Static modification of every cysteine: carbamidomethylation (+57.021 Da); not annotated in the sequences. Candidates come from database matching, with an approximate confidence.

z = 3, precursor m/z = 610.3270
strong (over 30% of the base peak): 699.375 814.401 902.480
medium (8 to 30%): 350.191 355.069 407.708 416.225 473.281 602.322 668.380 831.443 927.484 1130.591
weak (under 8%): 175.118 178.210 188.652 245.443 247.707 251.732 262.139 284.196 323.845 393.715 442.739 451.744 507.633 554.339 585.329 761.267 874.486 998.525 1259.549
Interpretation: VRQAVNYAIDPEALNR, 0.99
PTMs: none; Formula: C79H129N25O25; Calculated monoisotopic mass: 1827.9591 Da; Precursor mass error: +0.0 ppm; Bonds covered: 9 of 15; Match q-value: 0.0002; From protein: Extracellular solute-binding protein, family protein 5, putative (MSMEG_0643, A0QQ65); Residues the ladder does not order: V1-V5, A13-N15
Ion assignments:
175.118,y1
473.281,y4
602.322,y5
699.375,y6
350.191,y6++
814.401,y7
407.708,y7++
927.484,y8
998.525,y9
554.339,b5
668.380,b6
831.443,b7
416.225,b7++
902.480,b8
451.744,b8++
1130.591,b10
442.739,b8-H2O++
874.486,a8

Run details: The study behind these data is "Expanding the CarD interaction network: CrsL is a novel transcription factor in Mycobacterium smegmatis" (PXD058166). Origin (species): Mycolicibacterium smegmatis. Conditions of this sample: material: cells; genotype: CarD-FLAG; treatment: anhydrotetracycline induction; dose: 1 ng/mL anhydrotetracycline; time: stationary phase (24 h); medium: Middlebrook 7H9 with 0.2% glycerol and 0.05% Tween 80; extract: anti-FLAG immunoprecipitation eluate. The protein sample was treated with trypsin for digestion. Acquired on Orbitrap Fusion Lumos with HCD.